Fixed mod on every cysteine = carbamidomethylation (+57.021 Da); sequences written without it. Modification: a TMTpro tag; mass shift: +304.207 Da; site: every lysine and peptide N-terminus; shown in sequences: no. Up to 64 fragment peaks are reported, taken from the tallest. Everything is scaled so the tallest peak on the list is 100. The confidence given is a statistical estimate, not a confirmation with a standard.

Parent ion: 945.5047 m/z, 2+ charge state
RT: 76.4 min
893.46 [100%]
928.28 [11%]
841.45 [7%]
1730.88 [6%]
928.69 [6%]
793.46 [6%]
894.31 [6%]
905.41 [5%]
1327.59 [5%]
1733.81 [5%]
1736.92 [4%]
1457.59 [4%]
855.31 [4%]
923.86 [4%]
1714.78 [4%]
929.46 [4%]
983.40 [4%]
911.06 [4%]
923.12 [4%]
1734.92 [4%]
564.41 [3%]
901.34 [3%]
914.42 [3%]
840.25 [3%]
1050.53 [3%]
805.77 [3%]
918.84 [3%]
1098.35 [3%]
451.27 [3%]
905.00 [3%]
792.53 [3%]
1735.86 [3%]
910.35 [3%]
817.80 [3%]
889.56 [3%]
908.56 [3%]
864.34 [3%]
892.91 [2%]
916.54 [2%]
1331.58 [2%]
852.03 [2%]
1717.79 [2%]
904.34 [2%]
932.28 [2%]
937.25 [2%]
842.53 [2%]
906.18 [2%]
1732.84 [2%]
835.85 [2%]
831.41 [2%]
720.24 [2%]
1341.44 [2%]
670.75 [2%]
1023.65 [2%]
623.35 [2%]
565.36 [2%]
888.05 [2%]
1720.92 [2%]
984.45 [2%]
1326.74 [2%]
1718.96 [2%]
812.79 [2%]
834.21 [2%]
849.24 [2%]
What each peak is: y1 +K 451.27; y2 +L 564.41; y4 +LD 792.53; b6 983.40; b7 +D 1098.35; y5-H2O 889.56; b6 isotope 984.45
Hits:
#1 ESEAFDDLDLK (highly likely, 90%)
Modified residues: only the fixed ones | Elemental formula: C71[13C]14H134N14[15N]4O29 | Calculated monoisotopic mass: 1888.9915 Da | Error: +1.8 ppm | Share of listed intensity explained: 7% | Residues whose order the peaks leave open: E1-D6, L8-D9

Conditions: The sample is from Streptomyces formicae. Experimental condition: material: whole-cell biomass; medium: SFM agar; time: 5 days growth. The protease used was trypsin. Precursors were fragmented using CID; instrument: Orbitrap Eclipse. Fragment tolerance: 0.5 m/z.